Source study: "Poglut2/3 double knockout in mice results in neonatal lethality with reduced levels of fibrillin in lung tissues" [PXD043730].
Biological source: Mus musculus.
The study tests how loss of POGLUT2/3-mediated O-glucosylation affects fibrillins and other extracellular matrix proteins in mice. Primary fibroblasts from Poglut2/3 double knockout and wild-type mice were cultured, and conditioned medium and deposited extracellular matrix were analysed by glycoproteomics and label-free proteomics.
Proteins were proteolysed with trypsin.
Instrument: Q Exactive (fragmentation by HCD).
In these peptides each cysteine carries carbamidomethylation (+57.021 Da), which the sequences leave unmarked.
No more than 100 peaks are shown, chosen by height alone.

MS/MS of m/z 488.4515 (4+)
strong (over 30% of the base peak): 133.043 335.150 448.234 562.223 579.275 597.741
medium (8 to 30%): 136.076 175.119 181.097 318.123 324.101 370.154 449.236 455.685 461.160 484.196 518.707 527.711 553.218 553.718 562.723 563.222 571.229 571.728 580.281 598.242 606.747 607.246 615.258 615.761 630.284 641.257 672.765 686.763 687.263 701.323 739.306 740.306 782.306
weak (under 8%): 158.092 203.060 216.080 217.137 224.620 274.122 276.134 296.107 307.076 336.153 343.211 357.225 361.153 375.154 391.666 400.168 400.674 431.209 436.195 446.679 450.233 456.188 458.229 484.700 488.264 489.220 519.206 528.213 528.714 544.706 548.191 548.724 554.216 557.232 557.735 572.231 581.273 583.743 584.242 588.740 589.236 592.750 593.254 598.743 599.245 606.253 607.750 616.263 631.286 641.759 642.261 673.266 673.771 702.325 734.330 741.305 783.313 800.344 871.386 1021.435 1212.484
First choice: YCHSPHQGSSACMLCR
Estimated confidence: 0.99
Modified residues: only the fixed ones
From protein: Dickkopf-related protein 2 (Dkk2, Q9QYZ8)
Residues: 89-104
Protein's organism: Mus musculus
Annotation: 448.234: y3, 579.275: y4, 335.150: y2, 562.223: b10-H2O²⁺, 133.043: imm. C(cam), 597.741: b11-H2O²⁺, 739.306: y5, 562.723: b10-H2O²⁺+i, 571.229: b10²⁺, 606.747: b11²⁺, 175.119: y1, 598.242: b11-H2O²⁺+i, 449.236: y3+i, 580.281: y4+i, 318.123: y2-NH3, 527.711: b9²⁺, 136.076: imm. Y, 782.306: b6, 518.707: b9-H2O²⁺, 686.763: b12²⁺, 484.196: b8²⁺, 607.246: b11²⁺+i, 455.685: b7²⁺, 370.154: y5²⁺, 571.728: b10²⁺+i, 563.222: b10-H2O²⁺+2i, 461.160: b3, 687.263: b12²⁺+i, 740.306: y5+i, 324.101: b2, 528.213: b9²⁺+i, 607.750: b11²⁺+2i, 519.206: b9-H2O²⁺+i, 598.743: b11-H2O²⁺+2i, 548.191: b4, 484.700: b8²⁺+i, 336.153: y2+i, 431.209: y3-NH3, 224.620: y3²⁺, 456.188: b7²⁺+i, 572.231: b10²⁺+2i, 1212.484: b11, 274.122: int(LC), 741.305: y5+2i, 158.092: y1-NH3, 783.313: b6+i, 296.107: a2, 528.714: b9²⁺+2i, 599.245: b11-H2O²⁺+3i, 446.679: b7-H2O²⁺